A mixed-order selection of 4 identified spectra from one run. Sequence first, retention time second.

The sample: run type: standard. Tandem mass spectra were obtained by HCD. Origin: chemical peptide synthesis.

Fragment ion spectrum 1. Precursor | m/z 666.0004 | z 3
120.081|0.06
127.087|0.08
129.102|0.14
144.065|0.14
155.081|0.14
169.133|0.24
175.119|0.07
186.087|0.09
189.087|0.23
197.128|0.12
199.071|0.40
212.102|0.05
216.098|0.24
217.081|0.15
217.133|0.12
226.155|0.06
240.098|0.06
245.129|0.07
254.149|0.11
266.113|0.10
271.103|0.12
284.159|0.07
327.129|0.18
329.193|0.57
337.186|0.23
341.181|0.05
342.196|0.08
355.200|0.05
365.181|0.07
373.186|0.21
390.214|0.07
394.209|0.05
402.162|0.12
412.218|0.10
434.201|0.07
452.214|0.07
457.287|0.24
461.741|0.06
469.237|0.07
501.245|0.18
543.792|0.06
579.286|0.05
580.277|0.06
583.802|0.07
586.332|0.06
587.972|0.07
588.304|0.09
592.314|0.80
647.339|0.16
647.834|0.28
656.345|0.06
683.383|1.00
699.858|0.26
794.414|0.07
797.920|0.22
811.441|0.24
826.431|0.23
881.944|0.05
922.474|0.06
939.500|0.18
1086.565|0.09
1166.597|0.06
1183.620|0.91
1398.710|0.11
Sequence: DTQGPVSQPFQQPEKPGR
Assignment confidence: very strong, 99%
Labelled peaks:
683.38: y6+
1183.62: y10+
592.31: y10++
329.19: y3+
199.07: b2-H2O+
647.83: y11-NH3++
699.86: y12++
169.13: internal PV-CO
457.29: y4+
216.10: internal SQ
811.44: y7+
826.43: y15++
189.09: a2+
337.19: internal PEK-H2O
797.92: y14++
373.19: internal QPF
501.25: internal QPFQ
327.13: b3-H2O+
939.50: y8+
647.34: y11-H2O++
217.08: b2+
155.08: internal GP
217.13: internal PF-CO
402.16: b4+
197.13: internal PV
254.15: internal GPV
1398.71: y12+
412.22: internal PVSQ
1086.57: y9+
186.09: internal QG
342.20: y6++
127.09: internal GP-CO
794.41: y7-NH3+
284.16: internal PVS
583.80: y10-NH3++
175.12: y1+
245.13: internal PF
1166.60: y10-NH3+
120.08: Imm-F
543.79: y9++
226.16: internal KP
922.47: y8-NH3+
656.35: y11++
580.28: b6-H2O+
586.33: y5+
461.74: y8-NH3++
881.94: y16-NH3++
355.20: internal PEK
341.18: internal GPVS
Elution time: 26.0 minutes

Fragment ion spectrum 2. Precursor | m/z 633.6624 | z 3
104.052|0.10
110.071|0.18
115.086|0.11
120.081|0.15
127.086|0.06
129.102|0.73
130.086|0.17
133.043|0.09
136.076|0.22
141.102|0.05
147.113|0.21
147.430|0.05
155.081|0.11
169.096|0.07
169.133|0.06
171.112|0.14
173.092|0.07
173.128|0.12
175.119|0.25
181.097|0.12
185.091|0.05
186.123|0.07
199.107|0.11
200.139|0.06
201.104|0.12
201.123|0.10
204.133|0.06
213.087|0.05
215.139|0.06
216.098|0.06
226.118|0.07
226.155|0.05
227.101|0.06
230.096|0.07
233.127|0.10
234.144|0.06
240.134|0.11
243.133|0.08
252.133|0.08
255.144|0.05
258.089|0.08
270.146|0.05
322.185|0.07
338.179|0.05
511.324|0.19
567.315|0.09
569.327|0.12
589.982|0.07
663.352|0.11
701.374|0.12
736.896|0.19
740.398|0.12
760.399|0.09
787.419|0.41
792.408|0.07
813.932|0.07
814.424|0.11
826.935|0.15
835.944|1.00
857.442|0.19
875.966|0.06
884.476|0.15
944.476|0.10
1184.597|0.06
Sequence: MPPTASLTRSPPTASQTR
Assignment confidence: very strong, 99%
Labelled peaks:
835.94: y16++
787.42: y15++
175.12: y1+
857.44: y8+
736.90: y14++
884.48: y17++
826.94: y16-H2O++
701.37: y13++
201.10: a2+
663.35: y6+
104.05: Imm-M
944.48: y9+
567.32: internal PPTASL
760.40: y7+
252.13: internal PTA-H2O
589.98: y17+++
1184.60: y11-NH3+
875.97: y17-NH3++
270.15: internal PTA
Elution time: 25.4 minutes

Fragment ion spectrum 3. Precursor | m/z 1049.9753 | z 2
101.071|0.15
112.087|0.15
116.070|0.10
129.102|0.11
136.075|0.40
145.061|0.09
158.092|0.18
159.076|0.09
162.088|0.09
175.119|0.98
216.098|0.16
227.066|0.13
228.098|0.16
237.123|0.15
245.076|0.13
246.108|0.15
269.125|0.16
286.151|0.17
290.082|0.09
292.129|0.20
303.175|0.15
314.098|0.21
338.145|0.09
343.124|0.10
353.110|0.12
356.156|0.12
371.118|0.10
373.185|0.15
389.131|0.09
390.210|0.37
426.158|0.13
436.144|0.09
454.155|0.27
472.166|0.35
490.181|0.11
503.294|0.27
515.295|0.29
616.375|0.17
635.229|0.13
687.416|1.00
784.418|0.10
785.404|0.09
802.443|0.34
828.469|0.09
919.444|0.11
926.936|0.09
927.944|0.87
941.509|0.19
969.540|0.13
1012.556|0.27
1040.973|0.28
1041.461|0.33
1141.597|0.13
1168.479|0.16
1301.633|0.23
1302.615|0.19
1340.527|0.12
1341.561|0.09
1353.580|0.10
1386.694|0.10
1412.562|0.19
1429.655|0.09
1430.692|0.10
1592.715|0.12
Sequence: EDSGTYQC[Carbamidomethyl]EARDALLSQR
Assignment confidence: very strong, 99%
Labelled peaks:
687.42: y6+
175.12: y1+
927.94: y16++
136.08: Imm-Y
390.21: y3+
472.17: b5-H2O+
802.44: y7+
1041.46: precursor-NH3++
515.30: y9++
1040.97: precursor-H2O++
503.29: y4+
1012.56: y9-NH3+
1301.63: y11-NH3+
314.10: b3-H2O+
292.13: internal YQ
158.09: y1-NH3+
286.15: y2-NH3+
616.38: y5+
228.10: internal SGT-H2O
216.10: internal SQ
373.19: y3-NH3+
303.18: y2+
112.09: Imm-R-NH3
246.11: internal SGT
101.07: Imm-Q
635.23: b6-H2O+
245.08: b2+
227.07: b2-H2O+
1141.60: y10-NH3+
490.18: b5+
371.12: b4-H2O+
159.08: internal GT
145.06: internal SG
290.08: internal C[Carbamidomethyl]E
389.13: b4+
Elution time: 31.4 minutes

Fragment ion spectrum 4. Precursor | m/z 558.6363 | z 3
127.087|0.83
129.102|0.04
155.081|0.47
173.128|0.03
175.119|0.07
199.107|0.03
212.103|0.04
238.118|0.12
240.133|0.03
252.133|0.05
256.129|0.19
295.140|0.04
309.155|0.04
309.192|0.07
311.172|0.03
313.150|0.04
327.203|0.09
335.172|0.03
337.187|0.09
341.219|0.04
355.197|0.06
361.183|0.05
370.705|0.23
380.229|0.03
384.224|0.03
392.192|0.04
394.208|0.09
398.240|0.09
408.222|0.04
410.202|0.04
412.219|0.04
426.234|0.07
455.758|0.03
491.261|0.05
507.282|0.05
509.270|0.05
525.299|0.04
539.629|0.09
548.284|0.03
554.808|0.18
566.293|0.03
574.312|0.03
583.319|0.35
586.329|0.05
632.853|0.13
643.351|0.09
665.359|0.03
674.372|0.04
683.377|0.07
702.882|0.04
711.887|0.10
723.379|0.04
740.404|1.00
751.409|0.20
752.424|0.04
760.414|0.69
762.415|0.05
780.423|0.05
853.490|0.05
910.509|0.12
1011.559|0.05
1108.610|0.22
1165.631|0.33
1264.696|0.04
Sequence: GPPGTVGPTGLPGPKGER
Assignment confidence: very strong, 99%
Labelled peaks:
740.40: y7+
127.09: a2+
760.41: y16++
155.08: b2+
583.32: y12++
1165.63: y12+
370.71: y7++
1108.61: y11+
751.41: y16-H2O++
256.13: internal PGT
554.81: y11++
632.85: y13++
238.12: internal PGT-H2O
910.51: y9+
711.89: y15++
643.35: y6+
539.63: y17+++
683.38: y14++
175.12: y1+
355.20: internal PGTV
586.33: y5+
252.13: b3+
361.18: y3+
853.49: y8+
1011.56: y10+
491.26: b6-H2O+
509.27: b6+
507.28: y16+++
410.20: b5+
412.22: internal PKGE
313.15: internal GPTG
674.37: y14-H2O++
309.16: b4+
723.38: y7-NH3+
392.19: b5-H2O+
1264.70: y13+
702.88: y15-H2O++
380.23: internal PGPK
566.29: b7+
574.31: y12-H2O++
455.76: y9++
199.11: internal PT
548.28: b7-H2O+
Elution time: 26.5 minutes